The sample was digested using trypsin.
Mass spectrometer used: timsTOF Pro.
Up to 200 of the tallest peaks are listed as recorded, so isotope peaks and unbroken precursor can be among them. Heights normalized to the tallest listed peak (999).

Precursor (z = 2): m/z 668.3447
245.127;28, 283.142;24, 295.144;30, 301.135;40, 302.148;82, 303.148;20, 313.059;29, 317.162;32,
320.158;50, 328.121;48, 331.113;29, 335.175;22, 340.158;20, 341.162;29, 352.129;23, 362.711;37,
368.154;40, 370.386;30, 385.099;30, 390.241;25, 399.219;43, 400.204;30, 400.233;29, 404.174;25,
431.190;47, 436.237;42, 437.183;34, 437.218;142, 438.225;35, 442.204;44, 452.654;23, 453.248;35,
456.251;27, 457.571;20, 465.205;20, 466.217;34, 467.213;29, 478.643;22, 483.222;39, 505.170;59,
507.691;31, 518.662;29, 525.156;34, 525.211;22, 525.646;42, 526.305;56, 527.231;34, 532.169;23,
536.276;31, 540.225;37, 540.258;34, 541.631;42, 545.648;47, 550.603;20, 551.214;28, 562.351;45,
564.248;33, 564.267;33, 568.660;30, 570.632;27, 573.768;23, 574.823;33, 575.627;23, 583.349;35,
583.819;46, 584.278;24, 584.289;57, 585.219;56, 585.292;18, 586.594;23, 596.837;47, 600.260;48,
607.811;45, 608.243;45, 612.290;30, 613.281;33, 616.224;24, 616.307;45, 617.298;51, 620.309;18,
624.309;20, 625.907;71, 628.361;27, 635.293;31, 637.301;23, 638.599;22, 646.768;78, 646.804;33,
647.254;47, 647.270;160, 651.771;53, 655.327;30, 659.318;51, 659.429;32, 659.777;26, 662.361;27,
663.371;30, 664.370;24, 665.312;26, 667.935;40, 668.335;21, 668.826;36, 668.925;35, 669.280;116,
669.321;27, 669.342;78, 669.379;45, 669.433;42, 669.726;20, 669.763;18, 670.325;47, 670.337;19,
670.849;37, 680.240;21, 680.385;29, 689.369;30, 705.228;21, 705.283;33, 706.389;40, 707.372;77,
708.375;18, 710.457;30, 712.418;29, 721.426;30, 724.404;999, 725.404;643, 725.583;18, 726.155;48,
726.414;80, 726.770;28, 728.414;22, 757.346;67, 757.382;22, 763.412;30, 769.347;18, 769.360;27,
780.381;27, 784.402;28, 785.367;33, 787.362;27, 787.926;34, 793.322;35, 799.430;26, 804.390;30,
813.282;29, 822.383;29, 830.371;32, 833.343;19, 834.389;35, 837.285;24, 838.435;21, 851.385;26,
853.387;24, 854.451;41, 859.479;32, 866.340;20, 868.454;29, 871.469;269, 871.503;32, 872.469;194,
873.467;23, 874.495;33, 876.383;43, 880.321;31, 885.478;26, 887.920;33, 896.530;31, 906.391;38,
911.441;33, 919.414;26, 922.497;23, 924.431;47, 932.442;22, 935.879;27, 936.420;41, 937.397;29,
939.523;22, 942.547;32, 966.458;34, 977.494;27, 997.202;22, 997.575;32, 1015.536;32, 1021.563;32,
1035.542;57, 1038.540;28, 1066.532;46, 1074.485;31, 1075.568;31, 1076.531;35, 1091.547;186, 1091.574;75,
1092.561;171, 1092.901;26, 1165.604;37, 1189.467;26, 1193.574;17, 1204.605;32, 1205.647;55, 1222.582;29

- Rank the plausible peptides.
  MLGYFPTTIHR
Probability: 98%

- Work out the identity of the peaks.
  b2 = 245.13, y2-NH3 = 295.14, b3 = 302.15, y6++ = 362.71, int. GYF = 368.15, y7++ = 436.24, a4 = 437.22, a4 isotope = 438.23, b4 = 465.21, y4 = 526.31, a5 = 584.29, a5 isotope = 585.29, b5 = 612.29, y6-H2O = 706.39, y6-NH3 = 707.37, y6-NH3 isotope = 708.38, y6 = 724.40, y6 isotope = 725.40, y6 2nd isotope = 726.41, y7-NH3 = 854.45, y7 = 871.47, y7 isotope = 872.47, y7 2nd isotope = 873.47, b8 = 911.44, y9 = 1091.57